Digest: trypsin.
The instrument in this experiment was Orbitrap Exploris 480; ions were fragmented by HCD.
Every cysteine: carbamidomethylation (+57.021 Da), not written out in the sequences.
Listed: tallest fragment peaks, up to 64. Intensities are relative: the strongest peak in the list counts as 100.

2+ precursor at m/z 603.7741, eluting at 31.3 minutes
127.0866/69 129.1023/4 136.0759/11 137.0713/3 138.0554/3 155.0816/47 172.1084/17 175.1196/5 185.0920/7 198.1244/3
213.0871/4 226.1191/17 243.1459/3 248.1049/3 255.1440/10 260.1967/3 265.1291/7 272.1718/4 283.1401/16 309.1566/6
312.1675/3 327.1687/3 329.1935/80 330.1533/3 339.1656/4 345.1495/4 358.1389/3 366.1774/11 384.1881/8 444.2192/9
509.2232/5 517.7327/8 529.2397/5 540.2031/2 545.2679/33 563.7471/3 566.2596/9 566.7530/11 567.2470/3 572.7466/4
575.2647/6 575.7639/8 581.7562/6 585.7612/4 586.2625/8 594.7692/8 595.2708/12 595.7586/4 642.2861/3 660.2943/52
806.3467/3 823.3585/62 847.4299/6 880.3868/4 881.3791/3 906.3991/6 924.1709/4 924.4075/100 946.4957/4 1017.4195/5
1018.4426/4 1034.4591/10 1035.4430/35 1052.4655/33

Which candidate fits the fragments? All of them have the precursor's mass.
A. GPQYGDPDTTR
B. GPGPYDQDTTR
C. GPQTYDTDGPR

C, which is GPQTYDTDGPR.

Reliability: 0.99
Interpreted peaks: a(2) (127.0866), Y immonium (136.0759), b(2)-H2O (137.0713), b(2) (155.0816), y(1) (175.1196), internal-PQ-CO (198.1244), internal-PQ (226.1191), a(3) (255.1440), b(3)-H2O (265.1291), y(2) (272.1718), b(3) (283.1401), internal-PQT-H2O (309.1566), y(3)-NH3 (312.1675), internal-PQT (327.1687), y(3) (329.1935), b(4)-H2O (366.1774), b(4) (384.1881), y(4) (444.2192), y(9)-H2O 2+ (517.7327), b(5)-H2O (529.2397), y(5) (545.2679), y(10)-H2O 2+ (566.2596), y(10)-NH3 2+ (566.7530), y(10) 2+ (575.2647), precursor-H2O 2+ (594.7692), precursor-H2O 2+ 13C (595.2708), y(6)-H2O (642.2861), y(6) (660.2943), y(7) (823.3585), y(8)-H2O (906.3991), y(8) (924.4075), y(9)-H2O (1034.4591), y(9)-NH3 (1035.4430), y(9) (1052.4655)